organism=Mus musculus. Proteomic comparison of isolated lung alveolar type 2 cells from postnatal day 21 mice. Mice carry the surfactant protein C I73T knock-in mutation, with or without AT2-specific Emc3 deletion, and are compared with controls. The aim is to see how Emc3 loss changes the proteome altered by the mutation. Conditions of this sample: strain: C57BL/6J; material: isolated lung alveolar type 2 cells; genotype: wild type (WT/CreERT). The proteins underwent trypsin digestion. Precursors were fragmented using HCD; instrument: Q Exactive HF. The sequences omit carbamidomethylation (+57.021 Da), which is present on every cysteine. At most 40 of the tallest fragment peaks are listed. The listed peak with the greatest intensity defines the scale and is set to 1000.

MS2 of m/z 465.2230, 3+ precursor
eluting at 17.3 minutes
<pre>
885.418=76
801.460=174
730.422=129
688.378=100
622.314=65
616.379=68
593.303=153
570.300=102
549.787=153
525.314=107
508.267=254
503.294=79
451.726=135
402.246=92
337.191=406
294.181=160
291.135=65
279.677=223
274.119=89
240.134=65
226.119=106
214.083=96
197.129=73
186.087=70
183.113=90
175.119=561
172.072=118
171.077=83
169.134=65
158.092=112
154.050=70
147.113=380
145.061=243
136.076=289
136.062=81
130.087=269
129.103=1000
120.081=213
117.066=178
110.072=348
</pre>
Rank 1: SGSM[+15.9949]LNDDRLNR
Conf.: 99%
Molecular formula: C53H92N20O22S; Monoisotopic mass: 1392.6416 Da; Intensity explained: 33%; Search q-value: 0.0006; Source protein: Calcium-activated chloride channel regulator 1 (Clca1, Q9D7Z6); Measured neutral mass: 1392.647 Da; Residues the ladder does not order: S1-G2, S3-M4, N6-D7, L10-N11
Annotated peaks:
<pre>
885.418=76 [y7-NH3+]
801.460=174 [none]
730.422=129 [none]
688.378=100 [none]
622.314=65 [none]
616.379=68 [none]
593.303=153 [none]
570.300=102 [none]
549.787=153 [none]
525.314=107 [none]
508.267=254 [y8++]
503.294=79 [none]
451.726=135 [y7++]
402.246=92 [y3+]
337.191=406 [y5++]
294.181=160 [none]
291.135=65 [none]
279.677=223 [y4++]
274.119=89 [none]
240.134=65 [none]
226.119=106 [none]
214.083=96 [b3-H2O+]
197.129=73 [none]
186.087=70 [none]
183.113=90 [none]
175.119=561 [y1+]
172.072=118 [none]
171.077=83 [none]
169.134=65 [none]
158.092=112 [y1-NH3+]
154.050=70 [none]
147.113=380 [none]
145.061=243 [b2+]
136.076=289 [none]
136.062=81 [none]
130.087=269 [none]
129.103=1000 [none]
120.081=213 [none]
117.066=178 [a2+]
110.072=348 [none]
</pre>